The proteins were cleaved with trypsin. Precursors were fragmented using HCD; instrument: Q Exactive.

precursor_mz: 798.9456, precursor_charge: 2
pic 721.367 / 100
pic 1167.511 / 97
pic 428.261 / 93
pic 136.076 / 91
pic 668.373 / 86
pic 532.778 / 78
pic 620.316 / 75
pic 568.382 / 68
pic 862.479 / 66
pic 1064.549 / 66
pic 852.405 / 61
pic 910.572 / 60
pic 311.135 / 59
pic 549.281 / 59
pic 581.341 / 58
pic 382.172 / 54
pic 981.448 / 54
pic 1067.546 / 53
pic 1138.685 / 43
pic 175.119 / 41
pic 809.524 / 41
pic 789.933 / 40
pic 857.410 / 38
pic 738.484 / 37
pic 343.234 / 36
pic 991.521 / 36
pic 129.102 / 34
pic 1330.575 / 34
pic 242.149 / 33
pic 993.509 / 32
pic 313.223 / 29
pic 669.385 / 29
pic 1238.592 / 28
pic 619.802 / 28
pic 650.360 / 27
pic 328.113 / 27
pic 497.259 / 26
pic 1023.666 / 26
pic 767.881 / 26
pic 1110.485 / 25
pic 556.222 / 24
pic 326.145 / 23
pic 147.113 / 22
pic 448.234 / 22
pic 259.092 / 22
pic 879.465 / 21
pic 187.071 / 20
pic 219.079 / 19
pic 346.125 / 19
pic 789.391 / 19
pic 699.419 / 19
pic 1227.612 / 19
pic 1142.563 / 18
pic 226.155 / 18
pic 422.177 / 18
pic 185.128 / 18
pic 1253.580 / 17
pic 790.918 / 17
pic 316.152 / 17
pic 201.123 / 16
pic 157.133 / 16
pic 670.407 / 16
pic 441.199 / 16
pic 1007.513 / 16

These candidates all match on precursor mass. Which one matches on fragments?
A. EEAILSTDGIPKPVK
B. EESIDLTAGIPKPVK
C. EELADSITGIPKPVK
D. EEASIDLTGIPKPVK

Choice B (EESIDLTAGIPKPVK). A count of matched b and y ions gives 5 for A, 9 for B, 5 for C and 5 for D.

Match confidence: 0.99
What each peak is: y1-H2O+ at 129.102 | y1+ at 147.113 | b2+ at 259.092 | b3-H2O+ at 328.113 | y3+ at 343.234 | b3+ at 346.125 | b4-H2O+ at 441.199 | b5-H2O+ at 556.222 | y5+ at 568.382 | y7+ at 738.484 | prec-H2O++ at 789.933 | y8+ at 809.524 | y9+ at 910.572 | y11+ at 1138.685